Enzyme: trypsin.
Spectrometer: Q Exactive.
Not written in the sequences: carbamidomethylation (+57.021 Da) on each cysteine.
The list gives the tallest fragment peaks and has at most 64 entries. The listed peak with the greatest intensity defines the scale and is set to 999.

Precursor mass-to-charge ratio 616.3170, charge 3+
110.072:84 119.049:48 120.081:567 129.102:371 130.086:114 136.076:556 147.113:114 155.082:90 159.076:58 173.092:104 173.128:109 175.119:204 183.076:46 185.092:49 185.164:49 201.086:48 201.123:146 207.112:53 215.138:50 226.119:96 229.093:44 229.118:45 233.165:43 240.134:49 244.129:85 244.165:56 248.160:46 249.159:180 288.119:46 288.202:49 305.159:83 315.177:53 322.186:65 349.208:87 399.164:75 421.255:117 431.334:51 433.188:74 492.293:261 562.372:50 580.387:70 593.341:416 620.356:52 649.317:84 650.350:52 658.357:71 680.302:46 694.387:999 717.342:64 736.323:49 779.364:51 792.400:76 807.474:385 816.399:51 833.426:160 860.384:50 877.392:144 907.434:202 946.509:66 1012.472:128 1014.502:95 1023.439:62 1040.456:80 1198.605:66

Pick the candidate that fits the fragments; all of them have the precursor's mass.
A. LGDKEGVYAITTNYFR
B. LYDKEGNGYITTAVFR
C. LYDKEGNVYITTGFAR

B. Matching the b and y ions to the spectrum gives 2 for A, 11 for B and 3 for C.

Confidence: 0.99
Ions assigned:
120.081	F immonium
136.076	Y immonium
155.082	int(TA-H2O)
173.092	int(TA)
175.119	y1
215.138	int(IT)
229.093	int(GNG)
244.129	int(DK)
249.159	a2
305.159	y2-NH3
322.186	y2
421.255	y3
492.293	y4
593.341	y5
649.317	b5
694.387	y6
807.474	y7
860.384	b8-NH3
877.392	b8
1012.472	a9
1023.439	b9-NH3
1040.456	b9
1198.605	y11